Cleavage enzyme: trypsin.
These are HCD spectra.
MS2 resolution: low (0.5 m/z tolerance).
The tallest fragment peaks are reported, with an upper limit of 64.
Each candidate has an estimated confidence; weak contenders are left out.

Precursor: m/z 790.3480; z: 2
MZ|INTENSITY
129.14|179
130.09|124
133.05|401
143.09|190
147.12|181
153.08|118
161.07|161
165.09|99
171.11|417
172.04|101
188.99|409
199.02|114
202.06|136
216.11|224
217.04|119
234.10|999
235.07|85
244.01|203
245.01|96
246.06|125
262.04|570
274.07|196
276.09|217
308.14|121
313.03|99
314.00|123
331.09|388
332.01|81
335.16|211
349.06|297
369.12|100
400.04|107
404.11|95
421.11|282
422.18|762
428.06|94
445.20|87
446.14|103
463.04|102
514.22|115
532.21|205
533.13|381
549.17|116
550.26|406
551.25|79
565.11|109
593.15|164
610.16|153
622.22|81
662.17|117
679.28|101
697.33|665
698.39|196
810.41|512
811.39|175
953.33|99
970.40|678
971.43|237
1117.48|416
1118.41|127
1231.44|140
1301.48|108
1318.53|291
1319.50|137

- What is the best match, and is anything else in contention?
  - C(cam)TSNFC(cam)LFQSTSK 0.99

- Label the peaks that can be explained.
  147.12	y1
335.16	y3
422.18	y4
550.26	y5
697.33	y6
810.41	y7
970.40	y8
1117.48	y9
1231.44	y10
1318.53	y11
262.04	b2
349.06	b3
463.04	b4
610.16	b5
129.14	y1-H2O
216.11	y2-H2O
532.21	y5-H2O
679.28	y6-H2O
244.01	b2-H2O
331.09	b3-H2O
445.20	b4-H2O
446.14	b4-NH3
593.15	b5-NH3
133.05	a1
234.10	y2 or a2
551.25	y5 iso1
698.39	y6 iso1
811.39	y7 iso1
971.43	y8 iso1
1118.41	y9 iso1
1319.50	y11 iso1

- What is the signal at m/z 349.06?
  For m/z 349.06, the assignment is b3: the first 3 residues (CTS), charge 1+.